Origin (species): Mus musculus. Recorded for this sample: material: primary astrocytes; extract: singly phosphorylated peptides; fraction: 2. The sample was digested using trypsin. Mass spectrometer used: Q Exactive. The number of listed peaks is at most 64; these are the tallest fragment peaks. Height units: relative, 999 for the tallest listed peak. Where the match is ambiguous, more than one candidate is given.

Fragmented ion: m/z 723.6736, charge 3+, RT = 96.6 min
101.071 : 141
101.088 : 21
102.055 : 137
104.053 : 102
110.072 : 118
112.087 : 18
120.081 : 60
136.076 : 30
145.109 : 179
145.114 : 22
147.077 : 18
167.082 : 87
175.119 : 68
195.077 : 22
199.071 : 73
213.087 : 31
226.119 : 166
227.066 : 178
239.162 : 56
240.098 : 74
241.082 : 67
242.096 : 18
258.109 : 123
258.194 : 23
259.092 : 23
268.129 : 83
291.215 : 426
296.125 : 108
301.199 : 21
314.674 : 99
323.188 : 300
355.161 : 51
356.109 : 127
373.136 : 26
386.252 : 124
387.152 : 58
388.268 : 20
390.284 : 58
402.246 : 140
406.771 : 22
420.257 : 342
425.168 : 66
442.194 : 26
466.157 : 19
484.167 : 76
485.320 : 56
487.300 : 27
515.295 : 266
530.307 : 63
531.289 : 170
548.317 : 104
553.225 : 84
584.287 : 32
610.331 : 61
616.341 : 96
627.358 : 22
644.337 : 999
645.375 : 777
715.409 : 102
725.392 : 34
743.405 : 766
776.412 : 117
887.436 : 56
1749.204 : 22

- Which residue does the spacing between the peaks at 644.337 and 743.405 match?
  The gap comes to 99.068. The residue that fits is valine (V), residue mass 99.068.

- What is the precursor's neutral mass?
  M = (m/z − 1.00728) × 3 = 2167.999 Da.

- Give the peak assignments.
  101.07  Q immonium
102.06  E immonium
104.05  M immonium
145.11  whole tag
226.12  int PQ
240.10  int QE-H2O
241.08  int EE-H2O
258.11  int QE
258.19  b1
259.09  int EE
291.22  y1
314.67  y4-NH3 2+
323.19  y4 2+
355.16  int PQE
386.25  b2
387.15  int QEE
402.25  y2-H2O
420.26  y2
487.30  a3
515.30  b3
530.31  y3-H2O
531.29  y3-NH3
548.32  y3
616.34  a4
627.36  y4-H2O
644.34  b4
645.38  y4
715.41  a5
725.39  b5-H2O
743.41  b5
776.41  y5
887.44  y6-NH3

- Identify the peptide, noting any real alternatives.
  #1 (itraq4)-LQEEVPS(ph)EEQMPQEK(itraq4): 0.99

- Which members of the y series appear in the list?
  y1, y2, y3, y4 and y5.